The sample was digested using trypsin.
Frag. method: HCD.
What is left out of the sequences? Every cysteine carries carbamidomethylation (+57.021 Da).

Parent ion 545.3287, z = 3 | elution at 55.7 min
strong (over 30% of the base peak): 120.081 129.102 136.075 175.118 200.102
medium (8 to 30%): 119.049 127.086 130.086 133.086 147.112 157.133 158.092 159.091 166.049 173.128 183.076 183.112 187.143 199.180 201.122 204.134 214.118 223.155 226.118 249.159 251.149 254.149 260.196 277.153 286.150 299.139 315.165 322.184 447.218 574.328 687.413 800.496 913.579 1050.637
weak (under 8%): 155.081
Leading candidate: AQVTAIHLIIGTLQR
Match confidence: 99%
Modified residues: none
Matched intensity: 29%
Bond coverage: 7 of 14
Residues whose order the peaks leave open: A1-Q2, V3-I6, G11-Q14
Annotation:
175.118,y(1)
574.328,y(5)
687.413,y(6)
800.496,y(7)
913.579,y(8)
1050.637,y(9)
200.102,b(2)
158.092,y(1)-NH3
286.150,y(2)-NH3
183.076,b(2)-NH3
322.184,int AIH